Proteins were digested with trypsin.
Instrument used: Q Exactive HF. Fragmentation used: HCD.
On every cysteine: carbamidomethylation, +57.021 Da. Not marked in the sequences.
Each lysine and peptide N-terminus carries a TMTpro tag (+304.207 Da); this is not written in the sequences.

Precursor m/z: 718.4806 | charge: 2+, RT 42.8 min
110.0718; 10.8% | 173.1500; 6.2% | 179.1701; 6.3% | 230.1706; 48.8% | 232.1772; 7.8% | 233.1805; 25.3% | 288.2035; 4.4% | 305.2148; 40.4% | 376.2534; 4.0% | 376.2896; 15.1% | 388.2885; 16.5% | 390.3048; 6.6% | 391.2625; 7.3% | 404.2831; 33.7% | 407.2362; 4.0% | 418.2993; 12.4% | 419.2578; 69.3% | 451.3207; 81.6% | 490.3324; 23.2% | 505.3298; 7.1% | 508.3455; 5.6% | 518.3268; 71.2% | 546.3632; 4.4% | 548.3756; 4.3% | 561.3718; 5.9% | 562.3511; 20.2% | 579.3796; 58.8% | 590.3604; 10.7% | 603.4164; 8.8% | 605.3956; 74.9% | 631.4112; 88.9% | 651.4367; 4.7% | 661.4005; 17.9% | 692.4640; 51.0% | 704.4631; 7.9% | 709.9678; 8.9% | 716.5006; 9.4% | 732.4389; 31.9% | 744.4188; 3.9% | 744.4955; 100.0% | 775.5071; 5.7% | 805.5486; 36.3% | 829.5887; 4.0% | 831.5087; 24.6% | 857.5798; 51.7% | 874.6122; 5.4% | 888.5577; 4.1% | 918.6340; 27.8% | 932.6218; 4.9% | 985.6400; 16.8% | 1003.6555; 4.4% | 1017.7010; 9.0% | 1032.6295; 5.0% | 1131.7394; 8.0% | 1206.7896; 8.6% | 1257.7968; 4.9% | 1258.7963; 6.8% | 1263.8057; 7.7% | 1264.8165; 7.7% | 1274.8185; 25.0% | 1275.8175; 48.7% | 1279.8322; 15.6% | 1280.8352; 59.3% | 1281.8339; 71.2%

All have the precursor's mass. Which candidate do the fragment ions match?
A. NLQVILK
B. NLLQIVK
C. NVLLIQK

Option C, NVLLIQK.

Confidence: firm
Ion assignments:
744.4955  b4
631.4112  b3
451.3207  y1
518.3268  b2
419.2578  b1
579.3796  y2
857.5798  b5
692.4640  y3
305.2148  tag ion
805.5486  y4
918.6340  y5
490.3324  a2
562.3511  y2-NH3
985.6400  b6
716.5006  a4
1017.7010  y6
709.9678  parent-NH3 2+
603.4164  a3
391.2625  a1
561.3718  y2-H2O
829.5887  a5